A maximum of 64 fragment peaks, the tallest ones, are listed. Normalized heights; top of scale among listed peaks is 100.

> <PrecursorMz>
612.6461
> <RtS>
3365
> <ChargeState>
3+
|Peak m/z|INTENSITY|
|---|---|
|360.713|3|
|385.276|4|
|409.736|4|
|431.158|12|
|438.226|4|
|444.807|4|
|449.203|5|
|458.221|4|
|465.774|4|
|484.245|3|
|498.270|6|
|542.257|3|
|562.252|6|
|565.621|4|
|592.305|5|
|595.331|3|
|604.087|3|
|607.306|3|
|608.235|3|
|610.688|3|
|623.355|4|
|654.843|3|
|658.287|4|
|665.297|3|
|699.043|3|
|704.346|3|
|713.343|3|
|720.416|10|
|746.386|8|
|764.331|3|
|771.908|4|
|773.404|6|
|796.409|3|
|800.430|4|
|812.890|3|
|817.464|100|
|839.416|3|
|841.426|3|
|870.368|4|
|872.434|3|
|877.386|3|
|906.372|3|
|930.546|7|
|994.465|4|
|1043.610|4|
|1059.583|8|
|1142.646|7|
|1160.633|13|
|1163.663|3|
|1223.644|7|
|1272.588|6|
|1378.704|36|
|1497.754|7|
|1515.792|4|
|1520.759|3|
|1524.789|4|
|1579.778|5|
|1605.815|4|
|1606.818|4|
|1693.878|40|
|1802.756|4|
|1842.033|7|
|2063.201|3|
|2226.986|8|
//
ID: AASDIAM(ox)TELPPTHPIR (99%)
Molecular formula: C79H130N22O26S | Matched intensity: 57% | Organism: Homo sapiens | Order taken from the database: A6-M7, T13-R17
Peak labels:
- y(7), 817.464
- y(15), 1693.878
- y(12), 1378.704
- y(10), 1160.633
- y(6), 720.416
- y(9), 1059.583
- y(13)^2+, 746.386
- y(10)-18, 1142.646
- y(8), 930.546
- y(5), 623.355
- y(14), 1606.818
- b(7)-18, 658.287
- y(8)^2+, 465.774
- y(7)-17, 800.430
- b(5), 458.221
- b(9), 906.372
- b(8)-64, 713.343
- y(6)^2+, 360.713

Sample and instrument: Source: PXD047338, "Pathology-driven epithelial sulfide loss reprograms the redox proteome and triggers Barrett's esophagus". The sample originates from Homo sapiens. The sample: material: esophageal biopsy. The protease used was trypsin. What were the spectra measured on? timsTOF Pro 2.